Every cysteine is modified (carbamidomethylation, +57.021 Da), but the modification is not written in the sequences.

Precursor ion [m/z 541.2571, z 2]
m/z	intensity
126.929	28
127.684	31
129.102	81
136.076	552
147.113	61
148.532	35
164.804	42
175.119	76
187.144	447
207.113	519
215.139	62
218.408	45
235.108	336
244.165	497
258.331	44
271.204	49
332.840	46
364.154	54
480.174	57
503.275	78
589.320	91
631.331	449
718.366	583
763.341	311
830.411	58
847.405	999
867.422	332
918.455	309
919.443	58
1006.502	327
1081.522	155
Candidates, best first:
#1 YAESGAAAWR, 99%
Molecular formula: C48H68N14O15 | Error: +0.7 ppm | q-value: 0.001 | Source protein: Exportin-2 (LOC113494292, A0A7E5VJ98) | Taxon: Trichoplusia ni
Marked peaks: [(136.076, "imm(Y)"), (175.119, "y1"), (207.113, "a2"), (235.108, "b2"), (364.154, "b3"), (503.275, "y4"), (631.331, "y6"), (718.366, "y7"), (847.405, "y8"), (918.455, "y9")]

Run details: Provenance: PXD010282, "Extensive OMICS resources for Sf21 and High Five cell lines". Species in the dataset: Spodoptera frugiperda and Trichoplusia ni. Sample conditions: strain: High Five; material: cells; extract: tryptic peptides, high pH reversed-phase prefractionated; method: MaxQuant Andromeda peak list, HCD FTMS. Peptides were generated by digestion with trypsin. Note that fragments of known charge are reported as if singly charged.